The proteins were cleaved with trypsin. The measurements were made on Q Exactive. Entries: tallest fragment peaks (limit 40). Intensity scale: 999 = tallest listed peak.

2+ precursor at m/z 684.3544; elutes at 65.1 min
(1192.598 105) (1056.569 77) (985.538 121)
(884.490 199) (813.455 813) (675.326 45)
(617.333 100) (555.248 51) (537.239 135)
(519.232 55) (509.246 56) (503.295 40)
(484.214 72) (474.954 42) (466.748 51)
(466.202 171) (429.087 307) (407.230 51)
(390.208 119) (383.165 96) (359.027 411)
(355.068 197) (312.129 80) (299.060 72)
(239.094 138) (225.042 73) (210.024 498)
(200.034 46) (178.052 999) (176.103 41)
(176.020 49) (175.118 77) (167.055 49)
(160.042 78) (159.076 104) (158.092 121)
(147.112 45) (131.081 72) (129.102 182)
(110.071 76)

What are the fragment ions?
175.12 -> y(1); 390.21 -> y(4); 503.30 -> y(5); 617.33 -> y(6); 813.46 -> y(8); 407.23 -> y(8) 2+; 884.49 -> y(9); 985.54 -> y(10); 1056.57 -> y(11); 159.08 -> b(2); 312.13 -> b(3); 383.17 -> b(4); 484.21 -> b(5); 555.25 -> b(6); 158.09 -> y(1)-NH3; 1192.60 -> y(12)-NH3; 466.20 -> b(5)-H2O; 537.24 -> b(6)-H2O; 131.08 -> a(2); 110.07 -> H immonium

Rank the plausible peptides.
SAH(ox)ATAPVNIAGSR
Certainty: 90%

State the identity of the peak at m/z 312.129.
That's b(3) at m/z 312.129, in other words the first 3 residues (SAH), charge 1+.

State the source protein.
Serine/arginine repetitive matrix protein 2 (SRRM2, Q9UQ35, Homo sapiens), residues 2343 to 2356.

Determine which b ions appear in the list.
b2, b3, b4, b5 and b6.